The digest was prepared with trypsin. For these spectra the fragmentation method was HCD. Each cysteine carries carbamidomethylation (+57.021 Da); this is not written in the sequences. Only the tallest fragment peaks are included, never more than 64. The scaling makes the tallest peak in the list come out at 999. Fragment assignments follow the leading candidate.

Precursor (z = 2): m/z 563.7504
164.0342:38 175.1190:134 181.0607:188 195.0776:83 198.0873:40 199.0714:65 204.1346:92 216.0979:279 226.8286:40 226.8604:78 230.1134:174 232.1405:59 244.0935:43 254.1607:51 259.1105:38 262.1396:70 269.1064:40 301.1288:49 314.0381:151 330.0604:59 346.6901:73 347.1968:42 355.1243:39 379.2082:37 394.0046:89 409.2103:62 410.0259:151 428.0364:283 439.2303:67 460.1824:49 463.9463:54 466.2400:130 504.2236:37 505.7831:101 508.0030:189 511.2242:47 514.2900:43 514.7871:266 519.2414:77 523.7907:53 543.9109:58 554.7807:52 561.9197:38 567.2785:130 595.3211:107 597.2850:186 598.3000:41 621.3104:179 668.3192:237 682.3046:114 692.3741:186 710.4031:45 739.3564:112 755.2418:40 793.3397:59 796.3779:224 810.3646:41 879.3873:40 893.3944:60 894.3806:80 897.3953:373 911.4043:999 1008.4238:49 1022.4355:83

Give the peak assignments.
y2 262.14
y3 409.21
y5 567.28
y6 682.30
y7 810.36
y8 897.40
b2 230.11
y7-NH3 793.34
y8-H2O 879.39
y9-NH3 1008.42
y9-H2O 2+ 504.22

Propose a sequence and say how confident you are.
TQSQDGTFDK, probability 90%

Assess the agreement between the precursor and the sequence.
Against the calculated m/z of 563.7542, the error is -6.7 ppm.

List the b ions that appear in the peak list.
b2.